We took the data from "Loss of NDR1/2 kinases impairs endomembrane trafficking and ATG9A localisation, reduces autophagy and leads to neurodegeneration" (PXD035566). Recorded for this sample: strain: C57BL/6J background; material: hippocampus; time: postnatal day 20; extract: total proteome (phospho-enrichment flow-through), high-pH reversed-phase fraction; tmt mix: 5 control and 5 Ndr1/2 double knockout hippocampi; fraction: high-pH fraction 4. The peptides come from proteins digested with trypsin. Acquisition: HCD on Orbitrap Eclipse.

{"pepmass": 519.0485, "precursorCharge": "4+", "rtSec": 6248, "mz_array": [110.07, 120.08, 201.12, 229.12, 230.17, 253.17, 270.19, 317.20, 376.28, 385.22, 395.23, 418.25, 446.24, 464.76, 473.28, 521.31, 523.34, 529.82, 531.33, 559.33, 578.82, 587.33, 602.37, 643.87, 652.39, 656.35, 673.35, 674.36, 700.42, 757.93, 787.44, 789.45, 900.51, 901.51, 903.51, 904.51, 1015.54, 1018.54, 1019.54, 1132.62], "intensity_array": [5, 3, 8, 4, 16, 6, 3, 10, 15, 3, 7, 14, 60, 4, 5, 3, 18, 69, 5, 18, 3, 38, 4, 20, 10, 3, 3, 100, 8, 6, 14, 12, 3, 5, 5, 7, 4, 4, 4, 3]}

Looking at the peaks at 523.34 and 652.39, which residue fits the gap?
Difference 129.05, in line with glutamate (E) (residue mass 129.04).

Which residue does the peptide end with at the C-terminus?
K, that is, lysine.

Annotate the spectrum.
674.36 b4+
529.82 y6++
446.24 b2+
587.33 y7++
643.87 y8++
523.34 y2+
559.33 b3+
230.17 intact tag
376.28 y1+
418.25 a2+
787.44 b5+
789.45 y4+
652.39 y3+
317.20 b1+
700.42 y9++
201.12 internal ID-CO
395.23 y4++
757.93 y10++
531.33 a3+
473.28 y5++
110.07 imm. H
1015.54 b7+
229.12 internal ID
464.76 y5-NH3++
270.19 internal IR
578.82 y7-NH3++
521.31 y6-NH3++
656.35 b4-H2O+
120.08 imm. F
385.22 internal DIR

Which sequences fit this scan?
[TMT6plex]-SEIDLLDIRHEFK[TMT6plex]
Assignment confidence: 99%

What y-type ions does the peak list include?
y1, y2, y3, y4, y5, y6, y7, y8, y9 and y10.

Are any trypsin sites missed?
It contains 1, located after R9.